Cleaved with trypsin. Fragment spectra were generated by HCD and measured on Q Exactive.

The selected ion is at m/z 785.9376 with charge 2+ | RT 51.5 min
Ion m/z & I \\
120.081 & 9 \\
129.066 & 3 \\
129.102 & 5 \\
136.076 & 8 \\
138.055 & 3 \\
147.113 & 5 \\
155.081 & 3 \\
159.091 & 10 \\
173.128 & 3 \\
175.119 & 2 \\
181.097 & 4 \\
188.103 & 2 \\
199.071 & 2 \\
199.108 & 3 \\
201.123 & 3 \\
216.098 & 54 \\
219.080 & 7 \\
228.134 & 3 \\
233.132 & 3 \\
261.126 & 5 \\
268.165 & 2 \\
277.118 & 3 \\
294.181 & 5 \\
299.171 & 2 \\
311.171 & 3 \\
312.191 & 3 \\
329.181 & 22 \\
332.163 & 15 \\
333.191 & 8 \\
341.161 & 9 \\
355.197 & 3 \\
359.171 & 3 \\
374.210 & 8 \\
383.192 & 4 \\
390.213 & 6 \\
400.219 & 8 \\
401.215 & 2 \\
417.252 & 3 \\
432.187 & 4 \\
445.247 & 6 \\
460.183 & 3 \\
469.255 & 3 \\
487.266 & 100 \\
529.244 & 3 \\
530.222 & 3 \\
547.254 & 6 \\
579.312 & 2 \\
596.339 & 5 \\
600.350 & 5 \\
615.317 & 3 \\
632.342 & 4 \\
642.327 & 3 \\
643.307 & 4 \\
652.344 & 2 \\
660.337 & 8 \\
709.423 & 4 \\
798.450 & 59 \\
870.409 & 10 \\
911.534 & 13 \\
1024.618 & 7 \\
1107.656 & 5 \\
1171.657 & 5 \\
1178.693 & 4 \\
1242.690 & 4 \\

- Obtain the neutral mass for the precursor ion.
  1569.861 Da, i.e. (m/z − 1.00728) × 2.

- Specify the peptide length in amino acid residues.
  Residues: 14.

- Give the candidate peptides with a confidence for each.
  TNLAM[+15.9949]LIPTIPGWK, probability 99%

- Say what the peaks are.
  129.102 (y1-H2O) | 147.113 (y1) | 155.081 (int. PG) | 159.091 (imm. W) | 181.097 (int. PT-H2O) | 188.103 (a2) | 199.071 (b2-NH3) | 199.108 (int. PT) | 216.098 (b2) | 219.080 (int. AM[+15.9949]) | 228.134 (int. NL) | 233.132 (int. M[+15.9949]L-CO) | 261.126 (int. M[+15.9949]L) | 268.165 (int. IPG) | 294.181 (int. IPT-H2O) | 299.171 (int. NLA) | 311.171 (b3-H2O) | 312.191 (int. IPT) | 329.181 (b3) | 332.163 (int. LAM[+15.9949]) | 333.191 (y2) | 341.161 (int. PGW) | 374.210 (int. M[+15.9949]LI) | 383.192 (b4-NH3) | 390.213 (y3) | 400.219 (b4) | 445.247 (int. LAM[+15.9949]L) | 469.255 (y4-H2O) | 487.266 (y4) | 529.244 (b5-H2O) | 530.222 (b5-NH3) | 547.254 (b5) | 596.339 (b6-CH4SO) | 600.350 (y5) | 632.342 (a6) | 642.327 (b6-H2O) | 643.307 (b6-NH3) | 652.344 (int. PTIPGW) | 660.337 (b6) | 709.423 (b7-CH4SO) | 798.450 (y7) | 911.534 (y8) | 1024.618 (y9) | 1107.656 (y10-CH4SO) | 1171.657 (y10) | 1178.693 (y11-CH4SO) | 1242.690 (y11)

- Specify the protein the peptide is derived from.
  Phosphoenolpyruvate carboxykinase [GTP] (pckG, A3DJE3, Acetivibrio thermocellus), residues 271 to 284.